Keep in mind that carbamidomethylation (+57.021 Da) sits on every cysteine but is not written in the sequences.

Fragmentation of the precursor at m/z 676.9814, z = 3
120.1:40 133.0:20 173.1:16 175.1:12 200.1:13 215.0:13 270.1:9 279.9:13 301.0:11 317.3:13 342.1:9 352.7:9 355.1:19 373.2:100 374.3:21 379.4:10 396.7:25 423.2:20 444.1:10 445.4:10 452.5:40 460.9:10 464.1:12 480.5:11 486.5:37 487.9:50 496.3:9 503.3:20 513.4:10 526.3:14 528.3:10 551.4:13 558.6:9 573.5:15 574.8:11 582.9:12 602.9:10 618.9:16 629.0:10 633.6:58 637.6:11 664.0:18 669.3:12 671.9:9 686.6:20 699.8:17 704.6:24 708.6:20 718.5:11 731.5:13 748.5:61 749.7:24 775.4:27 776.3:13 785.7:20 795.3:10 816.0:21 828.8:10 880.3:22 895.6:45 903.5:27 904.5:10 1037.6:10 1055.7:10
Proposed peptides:
1. EGRTEMAQACFDFLPTR	very high
PTMs: only the fixed ones
Calculated mass: 2027.9193 Da
Mass error: +1.5 ppm
Explained peaks:
120.1 40 Imm-F
133.0 20 ?
173.1 16 ?
175.1 12 y1
200.1 13 ?
215.0 13 ?
270.1 9 ?
279.9 13 ?
301.0 11 ?
317.3 13 y5 2+
342.1 9 ?
352.7 9 ?
355.1 19 ?
373.2 100 y3
374.3 21 y3 isotope
379.4 10 ?
396.7 25 ?
423.2 20 ?
444.1 10 ?
445.4 10 ?
452.5 40 b8 2+
460.9 10 ?
464.1 12 ?
480.5 11 ?
486.5 37 y4
487.9 50 b9 2+
496.3 9 ?
503.3 20 ?
513.4 10 ?
526.3 14 ?
528.3 10 y8 2+
551.4 13 ?
558.6 9 ?
573.5 15 b5
574.8 11 ?
582.9 12 ?
602.9 10 ?
618.9 16 ?
629.0 10 ?
633.6 58 y5
637.6 11 ?
664.0 18 ?
669.3 12 ?
671.9 9 ?
686.6 20 ?
699.8 17 ?
704.6 24 ?
708.6 20 ?
718.5 11 ?
731.5 13 y6-NH3
748.5 61 y6
749.7 24 y6 isotope
775.4 27 b7
776.3 13 b7 isotope
785.7 20 ?
795.3 10 ?
816.0 21 ?
828.8 10 ?
880.3 22 ?
895.6 45 y7
903.5 27 b8
904.5 10 b8 isotope
1037.6 10 ?
1055.7 10 y8

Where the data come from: The material is from Methylorubrum extorquens PA1. Sample details: strain: PA1; material: bacterial cells. The digestion used trypsin. Fragment spectra were generated by HCD and measured on Orbitrap Fusion. Fragment tolerance: 0.5 m/z.